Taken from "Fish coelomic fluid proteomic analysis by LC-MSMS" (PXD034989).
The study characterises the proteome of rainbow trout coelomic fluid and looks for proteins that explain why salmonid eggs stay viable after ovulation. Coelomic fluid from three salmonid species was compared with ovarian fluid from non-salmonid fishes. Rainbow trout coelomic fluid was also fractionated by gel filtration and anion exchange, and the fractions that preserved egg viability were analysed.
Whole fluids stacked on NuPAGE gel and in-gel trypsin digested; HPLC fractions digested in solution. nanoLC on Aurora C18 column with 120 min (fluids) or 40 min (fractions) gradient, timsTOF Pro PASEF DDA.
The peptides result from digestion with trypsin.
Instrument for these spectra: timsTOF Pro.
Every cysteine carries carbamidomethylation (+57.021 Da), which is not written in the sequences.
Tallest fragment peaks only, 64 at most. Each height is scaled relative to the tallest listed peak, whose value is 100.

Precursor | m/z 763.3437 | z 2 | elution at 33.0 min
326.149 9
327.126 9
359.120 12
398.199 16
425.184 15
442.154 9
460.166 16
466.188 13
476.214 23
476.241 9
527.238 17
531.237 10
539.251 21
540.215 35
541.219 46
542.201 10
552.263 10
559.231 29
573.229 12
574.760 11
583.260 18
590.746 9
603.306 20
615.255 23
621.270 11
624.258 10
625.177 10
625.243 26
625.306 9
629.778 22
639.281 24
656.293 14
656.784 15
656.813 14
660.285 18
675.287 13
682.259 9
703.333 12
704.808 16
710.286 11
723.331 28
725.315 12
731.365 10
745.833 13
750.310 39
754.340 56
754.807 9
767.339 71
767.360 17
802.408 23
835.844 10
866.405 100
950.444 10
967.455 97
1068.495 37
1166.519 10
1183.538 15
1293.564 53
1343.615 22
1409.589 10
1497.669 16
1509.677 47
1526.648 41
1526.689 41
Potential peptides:
1) VDENTTVQVDMM[Oxidation]K, tentative
2) VDENTTVQVDM[Oxidation]MK, tentative
Matched peaks (first sequence): 359.120 -> internal DEN | 425.184 -> y3 | 460.166 -> internal DENT | 476.214 -> y4-CH4SO | 531.237 -> a5 | 540.215 -> y4 | 541.219 -> b5-H2O | 542.201 -> b5-NH3 | 559.231 -> b5 | 583.260 -> y10-NH3++ | 621.270 -> y5-H2O | 639.281 -> y5 | 656.293 -> y11++ | 660.285 -> b6 | 704.808 -> y12-H2O++ | 750.310 -> y6-NH3 | 754.340 -> precursor-H2O++ | 767.339 -> y6 | 802.408 -> y7-CH4SO | 866.405 -> y7 | 950.444 -> y8-NH3 | 967.455 -> y8 | 1068.495 -> y9 | 1293.564 -> y11-H2O | 1409.589 -> y12-NH3